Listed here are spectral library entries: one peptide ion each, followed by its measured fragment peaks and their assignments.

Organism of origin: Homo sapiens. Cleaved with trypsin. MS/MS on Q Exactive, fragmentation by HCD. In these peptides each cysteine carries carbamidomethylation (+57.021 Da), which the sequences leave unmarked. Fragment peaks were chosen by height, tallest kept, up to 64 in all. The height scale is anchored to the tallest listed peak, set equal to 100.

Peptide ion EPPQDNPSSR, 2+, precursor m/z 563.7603
	900.418[100] "y8"
	446.237[72] "y4"
	450.713[53] "y8²⁺"
	560.280[52] "y5"
	675.307[51] "y6"
	181.098[45]
	209.093[41] "b2-H2O"
	129.103[38]
	175.120[30] "y1"
	147.113[30]
	499.239[29] "y9²⁺"
	199.109[26] "a2"
	803.366[25] "y7"
	226.119[20] "internal-PQ"
	341.146[20] "internal-PQD"
	442.201[20] "y8-NH3²⁺"
	130.087[18]
	213.160[14]
	866.351[14]
	545.281[14]
	786.339[14] "y7-NH3"
	305.092[13]
	558.290[12]
	287.081[11]
	260.198[10]
	455.188[10] "internal-PQDN"
	185.165[10]
	883.389[9] "y8-NH3"
	347.230[9]
	262.152[9] "y2"
	433.679[9]
	865.378[8] "b8"
	198.124[8] "internal-PQ-CO"
	543.257[8] "y5-NH3"
	555.289[8]
	519.250[8]
	530.295[7]
	324.120[7]
	438.160[7]
	848.335[7]
	546.292[7]
	349.182[6] "y3"
	226.154[6]
	547.260[6]
	779.315[6]
	244.165[6]
	373.210[6]
	241.083[6]
	227.102[6] "b2"
	798.450[6]
	158.092[6] "y1-NH3"
	517.290[6]
	429.209[6] "y4-NH3"
	596.258[5]
	410.168[5]
	323.173[5] "internal-PPQ"
	240.136[5]
	520.263[5]
	259.094[5]
	781.898[5]
	533.223[5]
	658.292[5]
	213.088[4]
	384.174[4]
Match confidence: 0.99

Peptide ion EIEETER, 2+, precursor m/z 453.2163
	663.297[100] "y5"
	197.129[85]
	215.140[62] "a2"
	405.211[56] "y3"
	534.254[55] "y4"
	645.286[34] "y5-H2O"
	175.120[30] "y1"
	304.163[18] "y2"
	129.067[18]
	516.244[15] "y4-H2O"
	225.124[14] "b2-H2O"
	241.083[14] "internal-EE-H2O"
	627.275[11]
	259.094[8] "internal-EE"
	213.088[7] "internal-ET-H2O"
	314.141[7]
	231.098[6] "internal-ET"
	243.135[6] "b2"
	305.136[6]
	342.132[5]
	286.152[5] "y2-H2O"
	388.184[4] "y3-NH3"
	170.118[4]
	354.167[4] "b3-H2O"
	324.120[4]
	269.125[4]
	387.201[4] "y3-H2O"
	195.077[4]
	158.093[3] "y1-NH3"
	203.106[3]
	776.378[3] "y6"
	287.134[3] "y2-NH3"
	296.129[3]
	361.185[3]
	130.051[2]
	169.135[2]
	370.172[2]
	323.147[2] "y5-H2O²⁺"
	498.232[2]
	326.178[2]
	167.082[1]
	185.093[1]
	129.103[1]
	141.066[1]
	343.174[1]
Match confidence: 0.99

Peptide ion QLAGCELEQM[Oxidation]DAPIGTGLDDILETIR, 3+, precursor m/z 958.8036
	1302.692[100] "y12"
	1513.836[56] "y14 M+1"
	183.150[53] "internal-PI-CO"
	1512.837[53] "y14"
	974.521[50] "y8"
	756.919[41] "y14²⁺"
	1144.635[38] "y10"
	631.382[35] "y5"
	859.493[33] "y7"
	744.469[29] "y6"
	389.252[24] "y3"
	518.297[24] "y4"
	136.077[24]
	268.166[23] "internal-PIG"
	1245.662[22] "y11"
	175.120[19] "y1"
	1087.599[19] "y9"
	1284.690[19] "y12-H2O"
	1494.799[18]
	1246.687[17]
	211.146[16] "internal-PI"
	901.406[16] "b8"
	772.376[14] "b7"
	1118.530[14]
	755.347[14] "b7-NH3"
	1117.543[13]
	642.258[13] "b6-NH3"
	370.210[13] "b4"
	1472.805[13]
	1362.575[13] "b12"
	296.161[13] "b3-NH3"
	214.156[12] "a2"
	513.218[12] "b5-NH3"
	353.183[12] "b4-NH3"
	748.413[12] "y14-NH3²⁺"
	1495.822[11] "y14-NH3"
	313.188[11] "b3"
	374.104[11]
	659.284[11] "b6"
	391.128[11] "internal-QM[Oxidation]D"
	531.235[10]
	263.070[10] "internal-M[Oxidation]D"
	747.915[10] "y14-H2O²⁺"
	883.403[10] "b8-H2O"
	551.250[10]
	1416.785[10]
	159.093[10]
	1739.788[10]
	1030.474[10] "b9 M+1"
	754.359[9] "b7-H2O"
	1415.767[9] "y13"
	1471.803[9]
	1029.462[9] "b9"
	1012.454[9] "b9-NH3"
	1011.453[8] "b9-H2O"
	1020.488[8]
	769.362[5]
	378.167[5]
	1119.551[5]
	198.088[5]
	242.151[5] "b2"
	1285.668[5] "y12-NH3"
	1496.849[5]
	1146.617[5]
Match confidence: 0.99

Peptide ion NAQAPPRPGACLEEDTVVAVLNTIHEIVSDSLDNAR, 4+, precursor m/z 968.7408
	1163.594[100] "y32³⁺ M+1"
	314.147[65] "b3"
	1187.274[43] "y33³⁺ M+1"
	385.184[41] "b4"
	1163.261[40] "y32³⁺"
	1355.657[32] "y12"
	1033.550[32] "y19²⁺"
	984.523[31] "y18²⁺ M+1"
	675.345[24] "y6"
	877.407[21] "y8"
	360.201[19] "y3"
	1218.596[18] "y11"
	158.093[18] "a2"
	200.104[17] "internal-AQ"
	186.088[17] "b2"
	984.020[17] "y18²⁺"
	976.482[15] "y9"
	1089.557[15] "y10"
	1083.575[15] "y20²⁺ M+1"
	1186.943[14] "y33³⁺"
	678.332[14] "y12²⁺"
	297.120[14] "b3-NH3"
	1158.577[13]
	1224.604[13]
	948.999[13] "y17²⁺ M+1"
	1229.961[13]
	899.465[13] "y16²⁺ M+1"
	299.136[12]
	1257.638[11]
	1569.800[10] "y14"
	842.921[10] "y15²⁺ M+1"
	797.388[10]
	898.960[10] "y16²⁺"
	1083.083[10] "y20²⁺"
	1256.147[10]
	1683.821[10] "y15"
	948.494[9] "y17²⁺"
	842.420[9] "y15²⁺"
	1468.744[9] "y13"
	1157.254[9]
	475.228[8] "y4"
	1191.630[8]
	978.492[8]
	653.805[8]
	1131.238[8]
	1223.572[8]
	1570.780[7]
	790.371[7] "y7"
	279.110[7]
	296.137[7] "b3-H2O"
	845.390[7] "b16-H2O²⁺"
	1107.533[7]
	1320.655[7]
	1223.949[7]
	1469.724[6]
	1684.845[4]
	1222.549[4]
	368.158[4] "b4-NH3"
	1191.118[4] "y22²⁺"
	1181.931[4]
	1131.892[4]
	918.463[4]
	918.217[4]
	903.933[4] "b17²⁺"
Match confidence: 0.99

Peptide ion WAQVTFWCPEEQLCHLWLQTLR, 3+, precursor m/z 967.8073
	911.970[100] "y14²⁺"
	386.183[89] "b3"
	159.092[84] "imm(W)"
	991.986[64] "y15²⁺"
	816.475[63] "y6"
	1822.932[61] "y14"
	1226.652[43] "y9"
	630.395[41] "y5"
	1085.026[41] "y16²⁺"
	1209.089[40] "y18²⁺"
	258.125[37] "b2"
	1066.619[35] "y8"
	929.559[31] "y7"
	230.130[27] "a2"
	517.312[26] "y4"
	130.066[24]
	1158.560[24] "y17²⁺"
	1339.735[23] "y10"
	200.140[21] "internal-QV-CO"
	389.252[21] "y3"
	369.157[20] "b3-NH3"
	200.104[20] "internal-AQ"
	175.120[19] "y1"
	983.476[19] "y15-NH3²⁺"
	334.156[16] "internal-FW"
	1467.797[16] "y11"
	347.119[15] "internal-WC"
	170.061[15]
	435.204[15] "internal-TFW"
	485.258[14] "b4"
	228.135[14] "internal-QV"
	183.113[14]
	241.099[14]
	158.097[13]
	1258.629[13] "y19²⁺"
	484.204[13] "internal-PEEQ"
	1983.960[13]
	457.258[12] "a4"
	213.103[12]
	311.173[12] "internal-QVT-H2O"
	1596.839[12] "y12"
	356.146[11] "internal-PEE"
	440.231[11]
	132.081[11]
	876.433[11]
	330.183[10]
	1982.985[10]
	221.129[10] "internal-TF-CO"
	798.919[9] "y12²⁺"
	494.186[9] "internal-FWC"
	319.123[9] "internal-WC-CO"
	249.124[9] "internal-TF"
	299.172[9] "internal-AQV"
	595.235[8] "internal-TFWC"
	329.183[8] "internal-QVT"
	227.103[8] "internal-PE"
	568.292[8] "b5-H2O"
	1076.517[8] "y16-NH3²⁺"
	288.204[8] "y2"
	903.463[8] "y14-NH3²⁺"
	187.087[8]
	387.135[8] "internal-CPE"
	569.282[8]
	459.226[7]
Match confidence: 0.99